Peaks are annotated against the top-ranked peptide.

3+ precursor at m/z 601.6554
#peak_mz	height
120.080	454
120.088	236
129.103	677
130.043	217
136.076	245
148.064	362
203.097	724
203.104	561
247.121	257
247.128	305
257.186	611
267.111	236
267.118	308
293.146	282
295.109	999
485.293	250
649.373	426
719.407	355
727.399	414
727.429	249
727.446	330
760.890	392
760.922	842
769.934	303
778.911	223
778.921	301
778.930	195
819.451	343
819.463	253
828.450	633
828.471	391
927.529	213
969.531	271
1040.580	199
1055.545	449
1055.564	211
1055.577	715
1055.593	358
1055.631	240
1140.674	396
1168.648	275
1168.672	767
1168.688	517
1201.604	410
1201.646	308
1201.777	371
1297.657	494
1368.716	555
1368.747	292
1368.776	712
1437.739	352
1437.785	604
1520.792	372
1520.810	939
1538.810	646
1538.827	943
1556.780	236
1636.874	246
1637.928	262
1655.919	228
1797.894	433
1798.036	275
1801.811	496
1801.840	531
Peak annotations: 148.06 -> y1+ | 247.13 -> y2+ | 727.40 -> b6+ | 828.45 -> b7+ | 927.53 -> b8+ | 1055.58 -> b9+ | 1168.67 -> b10+ | 649.37 -> b11++ | 1368.75 -> b12+ | 1556.78 -> b14+ | 778.92 -> b14++ | 1655.92 -> b15+ | 1437.79 -> b13-H2O+ | 719.41 -> b13-H2O++ | 1538.81 -> b14-H2O+ | 769.93 -> b14-H2O++ | 1637.93 -> b15-H2O+ | 819.45 -> b15-H2O++ | 1140.67 -> a10+
Sequence: AEKIERTVQIEASTVE (0.99)
Molecular formula: C76H131N21O29
Calculated mass: 1801.9422 Da
Error: +1.2 ppm
Bond coverage: 9 of 15

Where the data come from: The analysed material came from Homo sapiens. Sample details: run type: fraction series; strain: IHW09060; material: HLA-homozygous B lymphoblastoid cells; medium: RPMI with 15% fetal bovine serum and sodium pyruvate; extract: HLA-DQ-bound peptides (SPVL3 antibody affinity eluate); fraction: RP-HPLC fraction 19. The peptides under study were measured in the absence of a protease digestion step. The mass spectrometer was TripleTOF 5600.